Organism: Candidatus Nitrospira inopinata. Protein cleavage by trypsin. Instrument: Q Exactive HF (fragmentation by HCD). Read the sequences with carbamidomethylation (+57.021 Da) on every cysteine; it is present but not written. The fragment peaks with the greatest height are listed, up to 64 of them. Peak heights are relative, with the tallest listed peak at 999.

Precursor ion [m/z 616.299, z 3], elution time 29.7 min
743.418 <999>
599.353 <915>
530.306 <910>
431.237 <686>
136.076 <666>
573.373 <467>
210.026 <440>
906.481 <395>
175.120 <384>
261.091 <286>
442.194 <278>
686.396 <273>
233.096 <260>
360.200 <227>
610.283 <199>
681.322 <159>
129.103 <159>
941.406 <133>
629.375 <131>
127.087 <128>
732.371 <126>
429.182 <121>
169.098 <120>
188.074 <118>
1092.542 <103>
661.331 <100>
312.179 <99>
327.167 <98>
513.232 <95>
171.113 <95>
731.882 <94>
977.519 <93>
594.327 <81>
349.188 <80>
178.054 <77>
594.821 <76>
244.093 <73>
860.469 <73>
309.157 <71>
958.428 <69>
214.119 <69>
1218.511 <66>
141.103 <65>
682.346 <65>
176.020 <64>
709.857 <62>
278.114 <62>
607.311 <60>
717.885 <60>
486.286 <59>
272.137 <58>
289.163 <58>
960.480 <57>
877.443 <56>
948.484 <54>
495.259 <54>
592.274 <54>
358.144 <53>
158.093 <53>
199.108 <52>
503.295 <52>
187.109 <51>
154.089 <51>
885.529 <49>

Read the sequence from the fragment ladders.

Precursor: m/z 616.299; charge: 3+; neutral mass: 1845.875 Da.

y series, read from the C-terminus, starting from water plus a proton (19.018):
y1 175.120: +156.102 = R
y2 289.163: +114.043 = N
y3 360.200: +71.037 = A
y4 431.237: +71.037 = A
y5 530.306: +99.069 = V
y6 629.375: +99.069 = V
y7 686.396: +57.021 = G
y8 743.418: +57.022 = G
y9 906.481: +163.063 = Y
y10 977.519: +71.038 = A
y11 1092.542: +115.023 = D
What remains between the final y ion and the whole peptide (MH+)? 754.34 = an unresolved gap

The b ions, taken from the N-terminus, build up from a proton (1.007):
b2 261.091: +260.084 = a gap that fits E + M (order open)
b3 358.144: +97.053 = P
b4 429.182: +71.038 = A
b 941.406: +512.224 = an unresolved gap
b 1218.511: +277.105 = a gap that fits N + Y (order open)

From b 429.182, y 1092.542 and the neutral mass: 326.17 = an unresolved gap

Sequence with mass gaps: <260.084>PA<326.17>DAYGGVVAANR.

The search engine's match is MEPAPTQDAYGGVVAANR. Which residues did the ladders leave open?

ME accounts for the 260.084 gap (calc. 260.083).
PTQ accounts for the 326.17 gap (calc. 326.159).
Calculated mass 1845.868 Da; observed 1845.875 Da.

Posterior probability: 0.99
Fragment annotation:
- imm. Y, 136.08
- int. PA-CO, 141.10
- y1-NH3, 158.09
- int. PA, 169.10
- int. VA, 171.11
- y1, 175.12
- int. PT, 199.11
- int. GGV, 214.12
- a2, 233.10
- int. QD, 244.09
- b2, 261.09
- y2-NH3, 272.14
- int. YGG, 278.11
- y2, 289.16
- int. PTQ-H2O, 309.16
- int. PTQ, 327.17
- b3, 358.14
- y3, 360.20
- b4, 429.18
- y4, 431.24
- int. PTQD, 442.19
- int. PAPTQ, 495.26
- int. PTQDA, 513.23
- y5, 530.31
- int. PAPTQD, 610.28
- y6, 629.38
- y13++, 661.33
- y7, 686.40
- y14++, 709.86
- y8, 743.42
- y9, 906.48
- b9, 941.41
- y10, 977.52
- y11, 1092.54
- b12, 1218.51